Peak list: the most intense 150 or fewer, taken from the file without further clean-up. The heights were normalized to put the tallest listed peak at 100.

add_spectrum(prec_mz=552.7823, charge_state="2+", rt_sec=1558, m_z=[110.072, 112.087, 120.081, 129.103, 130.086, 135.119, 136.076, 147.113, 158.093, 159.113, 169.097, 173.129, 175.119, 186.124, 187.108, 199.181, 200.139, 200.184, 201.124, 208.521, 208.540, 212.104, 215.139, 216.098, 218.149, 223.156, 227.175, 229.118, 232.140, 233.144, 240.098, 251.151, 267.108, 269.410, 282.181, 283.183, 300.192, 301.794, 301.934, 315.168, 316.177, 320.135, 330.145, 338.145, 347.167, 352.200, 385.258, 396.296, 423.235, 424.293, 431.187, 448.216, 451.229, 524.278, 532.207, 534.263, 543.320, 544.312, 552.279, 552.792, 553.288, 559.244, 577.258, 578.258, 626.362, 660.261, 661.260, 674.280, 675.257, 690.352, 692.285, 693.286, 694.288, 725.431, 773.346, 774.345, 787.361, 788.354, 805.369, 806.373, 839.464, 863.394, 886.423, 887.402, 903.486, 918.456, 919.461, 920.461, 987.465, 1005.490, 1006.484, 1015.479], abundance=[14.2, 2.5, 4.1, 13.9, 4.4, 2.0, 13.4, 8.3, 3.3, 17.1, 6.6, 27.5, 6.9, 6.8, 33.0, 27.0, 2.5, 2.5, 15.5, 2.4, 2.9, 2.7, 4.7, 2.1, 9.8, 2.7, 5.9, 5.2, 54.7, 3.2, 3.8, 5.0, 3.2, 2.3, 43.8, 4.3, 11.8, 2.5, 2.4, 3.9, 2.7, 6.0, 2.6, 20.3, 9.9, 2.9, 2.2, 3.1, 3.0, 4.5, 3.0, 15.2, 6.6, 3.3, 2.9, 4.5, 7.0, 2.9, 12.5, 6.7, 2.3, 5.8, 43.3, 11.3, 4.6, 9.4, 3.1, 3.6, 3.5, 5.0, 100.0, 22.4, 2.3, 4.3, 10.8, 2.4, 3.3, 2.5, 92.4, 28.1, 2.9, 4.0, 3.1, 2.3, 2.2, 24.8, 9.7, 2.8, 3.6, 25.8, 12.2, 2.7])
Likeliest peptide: VSIIDETN[Deamidated]GR
How sure: very high
Chemical formula: C45H77N13O19
Mass error: +3.8 ppm
Intensity explained: 70%
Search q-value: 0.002
Neutral mass: 1103.550 Da
Annotated peaks: 112.087: immonium R-NH3, 158.093: y1-NH3, 159.113: a2, 169.097: b2-H2O, 173.129: int SI-CO, 175.119: y1, 187.108: b2, 199.181: int II-CO, 200.184: int II-CO isotope, 201.124: int SI, 227.175: int II, 229.118: int ID, 232.140: y2, 233.144: y2 isotope, 282.181: b3-H2O, 283.183: b3-H2O isotope, 300.192: b3, 330.145: y3-NH3, 347.167: y3, 431.187: y4-NH3, 448.216: y4, 559.244: y5-H2O, 577.258: y5, 578.258: y5 isotope, 674.280: y6-H2O, 675.257: y6-NH3, 692.285: y6, 693.286: y6 isotope, 694.288: y6 2nd isotope, 787.361: y7-H2O, 805.369: y7, 806.373: y7 isotope, 918.456: y8, 919.461: y8 isotope, 920.461: y8 2nd isotope, 1005.490: y9

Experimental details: The proteins underwent trypsin digestion. Acquired on Q Exactive with HCD.